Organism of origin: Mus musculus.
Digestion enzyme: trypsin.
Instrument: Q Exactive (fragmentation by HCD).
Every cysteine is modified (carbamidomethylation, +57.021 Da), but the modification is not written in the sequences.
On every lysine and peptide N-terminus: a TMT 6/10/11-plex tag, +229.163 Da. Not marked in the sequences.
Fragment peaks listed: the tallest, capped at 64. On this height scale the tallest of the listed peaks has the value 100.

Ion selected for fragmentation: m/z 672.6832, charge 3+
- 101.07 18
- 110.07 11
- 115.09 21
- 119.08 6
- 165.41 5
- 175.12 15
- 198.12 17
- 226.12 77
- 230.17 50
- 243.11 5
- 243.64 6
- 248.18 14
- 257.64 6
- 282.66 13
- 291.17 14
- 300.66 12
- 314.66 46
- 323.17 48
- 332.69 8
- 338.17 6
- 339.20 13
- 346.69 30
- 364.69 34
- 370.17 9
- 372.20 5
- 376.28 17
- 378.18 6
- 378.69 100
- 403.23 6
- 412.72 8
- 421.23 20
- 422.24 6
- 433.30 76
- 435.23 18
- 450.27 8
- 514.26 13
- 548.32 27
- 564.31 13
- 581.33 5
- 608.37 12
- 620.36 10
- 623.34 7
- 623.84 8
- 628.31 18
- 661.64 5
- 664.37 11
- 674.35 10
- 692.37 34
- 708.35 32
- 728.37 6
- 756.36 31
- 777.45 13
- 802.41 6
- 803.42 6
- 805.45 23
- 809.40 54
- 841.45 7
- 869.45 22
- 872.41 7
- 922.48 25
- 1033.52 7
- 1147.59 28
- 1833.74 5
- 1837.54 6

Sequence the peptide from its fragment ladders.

In neutral form, the 3+ precursor at m/z 672.6832 has a mass of 2015.028 Da.

Reading from the C-terminal end, the y series starts at water plus a proton (19.018):
y1 376.28: +357.26 = K(+229.16)
y2 433.30: +57.02 = G
y3 548.32: +115.02 = D
y4 708.35: +160.03 = C(+57.02)
y5 809.40: +101.05 = T
y6 922.48: +113.08 = L/I
y8 1147.59: +225.11 = a gap that fits P + Q (order open)
MH+ exceeds the last y ion by 868.45, corresponding to unidentified residues

The b series goes from the N-terminus, and its starting value is a proton (1.007):
b2 514.26: +513.25 = a gap that fits H + M(+15.99), after taking off the terminal +229.16 (order open)
b3 628.31: +114.05 = N
b4 756.36: +128.05 = Q
b5 869.45: +113.09 = L/I

The steps fix [513.25 Da]NQL[225.11 Da]LTCDGK, where a mass stands for residues that they leave open. L = Leu or Ile.

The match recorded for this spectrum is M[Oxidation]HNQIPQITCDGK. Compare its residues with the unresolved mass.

[TMT6plex]-M[Oxidation]H accounts for the 513.25 gap (calc. 513.257).
PQ accounts for the 225.11 gap (calc. 225.111).
Its calculated mass is 2015.033 Da, and the precursor gives 2015.028.

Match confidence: 99%
Matched peaks:
  101.07 imm(Q)
  110.07 imm(H)
  198.12 internal-PQ-CO
  226.12 internal-PQ
  230.17 tag ion
  243.11 internal-NQ
  257.64 b2 2+
  314.66 b3 2+
  339.20 internal-QIP
  370.17 b4-NH3 2+
  376.28 y1
  378.69 b4 2+
  433.30 y2
  435.23 b5 2+
  450.27 b2-CH4SO
  514.26 b2
  548.32 y3
  564.31 b3-CH4SO
  628.31 b3
  692.37 b4-CH4SO
  708.35 y4
  728.37 a4
  756.36 b4
  805.45 b5-CH4SO
  809.40 y5
  841.45 a5
  869.45 b5
  922.48 y6
  1033.52 y7-NH3
  1147.59 y8